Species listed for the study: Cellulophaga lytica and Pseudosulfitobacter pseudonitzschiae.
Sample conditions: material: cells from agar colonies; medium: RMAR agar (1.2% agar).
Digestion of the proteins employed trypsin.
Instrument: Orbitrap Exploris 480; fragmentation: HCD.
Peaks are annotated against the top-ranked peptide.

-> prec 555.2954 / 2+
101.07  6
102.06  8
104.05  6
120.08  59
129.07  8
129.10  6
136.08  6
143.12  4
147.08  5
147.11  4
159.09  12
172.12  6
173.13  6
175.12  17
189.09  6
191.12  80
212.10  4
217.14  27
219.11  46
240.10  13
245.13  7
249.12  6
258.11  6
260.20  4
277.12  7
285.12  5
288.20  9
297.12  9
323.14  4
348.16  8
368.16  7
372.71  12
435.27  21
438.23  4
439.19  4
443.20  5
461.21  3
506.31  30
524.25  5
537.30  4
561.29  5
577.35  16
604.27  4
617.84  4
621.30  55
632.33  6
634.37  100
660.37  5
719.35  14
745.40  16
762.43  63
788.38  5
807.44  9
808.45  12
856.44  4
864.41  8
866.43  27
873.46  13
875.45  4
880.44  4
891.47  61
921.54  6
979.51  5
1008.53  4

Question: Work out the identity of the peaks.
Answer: 175.12 y1 +R | 288.20 y2 +L | 435.27 y3 +F | 506.31 y4 +A | 577.35 y5 +A | 634.37 y6 +G | 762.43 y7 +Q | 891.47 y8 +E | 219.11 b2 +AF | 348.16 b3 +E | 604.27 b6 +QGA | 745.40 y7-NH3 | 873.46 y8-H2O | 191.12 a2 | 129.07 int GA | 240.10 int EQ-H2O | 249.12 int FE-CO | 258.11 int EQ | 277.12 int FE | 101.07 immonium Q | 102.06 immonium E | 120.08 immonium F

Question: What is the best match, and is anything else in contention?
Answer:
  AFEQGAAFLR - fairly high

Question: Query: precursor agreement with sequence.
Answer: Calculation gives m/z 555.2905, hence an error of +8.7 ppm.

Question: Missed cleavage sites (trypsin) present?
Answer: It has none.

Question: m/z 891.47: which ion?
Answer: The signal at m/z 891.47 corresponds to y8, namely the last 8 residues (EQGAAFLR), charge 1+.

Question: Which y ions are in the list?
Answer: y1, y2, y3, y4, y5, y6, y7 and y8.